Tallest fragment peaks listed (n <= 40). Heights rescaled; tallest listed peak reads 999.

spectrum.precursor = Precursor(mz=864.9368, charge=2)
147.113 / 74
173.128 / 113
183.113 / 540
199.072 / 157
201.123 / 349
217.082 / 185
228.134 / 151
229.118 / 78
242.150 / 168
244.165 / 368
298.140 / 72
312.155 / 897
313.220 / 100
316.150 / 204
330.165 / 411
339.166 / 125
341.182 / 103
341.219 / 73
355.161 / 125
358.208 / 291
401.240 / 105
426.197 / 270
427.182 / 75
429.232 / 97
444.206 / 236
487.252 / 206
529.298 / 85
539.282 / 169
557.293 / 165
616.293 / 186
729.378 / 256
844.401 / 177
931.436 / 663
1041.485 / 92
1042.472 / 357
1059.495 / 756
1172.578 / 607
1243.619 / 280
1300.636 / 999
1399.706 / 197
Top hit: LSEVGAIQSDLEENPK - near certain, 99%
Formula: C73H121N19O29
Calculated mass: 1727.8578 Da
Matched intensity: 93%
Backbone bonds with an ion: 14 of 15
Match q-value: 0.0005
Measured neutral mass: 1727.859 Da
Residues the ladder does not order: L1-S2
Peak identities: 147.113 = y1, 173.128 = a2, 183.113 = b2-H2O, 199.072 = internal SE-H2O, 201.123 = b2, 217.082 = internal SE, 228.134 = internal VGA, 229.118 = internal EV, 242.150 = internal IQ, 244.165 = y2, 298.140 = internal SEV-H2O, 312.155 = b3-H2O, 316.150 = internal SEV, 330.165 = b3, 341.182 = y3-NH3, 341.219 = internal VGAI, 358.208 = y3, 401.240 = a4, 429.232 = b4, 444.206 = internal IQSD, 487.252 = y4, 529.298 = a6, 539.282 = b6-H2O, 557.293 = b6, 616.293 = y5, 729.378 = y6, 844.401 = y7, 931.436 = y8, 1041.485 = y9-H2O, 1042.472 = y9-NH3, 1059.495 = y9, 1172.578 = y10, 1243.619 = y11, 1300.636 = y12, 1399.706 = y13

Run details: This sample is of Mus musculus origin. Sample details: material: testis; genotype: wild type; extract: PDCD5 immunoprecipitate. Peptides were generated by digestion with trypsin. Spectrometer: Q Exactive Plus. Multiply charged fragments may be listed at their singly charged m/z, since the data were charge-deconvoluted.